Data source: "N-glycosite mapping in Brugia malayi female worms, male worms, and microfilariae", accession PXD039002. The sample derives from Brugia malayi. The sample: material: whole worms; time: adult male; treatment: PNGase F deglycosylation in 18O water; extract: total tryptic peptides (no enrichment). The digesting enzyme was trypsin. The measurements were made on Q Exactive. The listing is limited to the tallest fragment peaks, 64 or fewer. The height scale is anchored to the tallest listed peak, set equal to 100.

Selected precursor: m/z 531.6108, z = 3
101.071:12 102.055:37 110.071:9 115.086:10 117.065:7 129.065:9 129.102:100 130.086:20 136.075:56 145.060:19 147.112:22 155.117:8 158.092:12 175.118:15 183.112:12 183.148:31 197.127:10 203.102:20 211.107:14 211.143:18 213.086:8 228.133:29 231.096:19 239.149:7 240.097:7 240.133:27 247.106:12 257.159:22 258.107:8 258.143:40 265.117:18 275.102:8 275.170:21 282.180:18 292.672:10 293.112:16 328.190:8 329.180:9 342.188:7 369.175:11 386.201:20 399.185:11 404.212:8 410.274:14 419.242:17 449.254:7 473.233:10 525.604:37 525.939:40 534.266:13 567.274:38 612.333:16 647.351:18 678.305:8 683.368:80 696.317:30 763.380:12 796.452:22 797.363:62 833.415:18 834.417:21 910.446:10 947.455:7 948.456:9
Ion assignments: {"y1": 147.11, "y2": 275.17, "y3": 404.21, "y4": 567.27, "y5": 696.32, "y6": 797.36, "y6++": 399.19, "y7": 910.45, "b2": 145.06, "b6": 612.33, "b7": 683.37, "b7++": 342.19, "b8": 796.45, "b9++": 449.25, "y1-H2O": 129.10, "y1-NH3": 130.09, "y2-H2O": 257.16, "y2-NH3": 258.14, "y3-H2O": 386.20, "y5-H2O": 678.31, "a2": 117.07, "parent-H2O+++": 525.60, "PI-CO internal": 183.15, "TE-CO internal": 203.10, "PI internal": 211.14, "TE-H2O internal": 213.09, "TE internal": 231.10, "EQ-H2O internal": 240.10, "EQ internal": 258.11, "EY-CO internal": 265.12, "EY-H2O internal": 275.10, "PIA internal": 282.18, "EY internal": 293.11, "KPIA internal": 410.27, "immonium Q": 101.07, "immonium E": 102.06, "immonium Y": 136.08, "parent-H2O+++ isotope": 525.94}
Sequence: SGEKPIALTEYEQK
Est. probability: 0.99
Mods: none; Precursor error: +0.8 ppm; Explained intensity: 74%; Bonds covered: 9 of 13; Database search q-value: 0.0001; Observed mass: 1591.811 Da; Residues the ladder does not order: S1-G2, E3-I6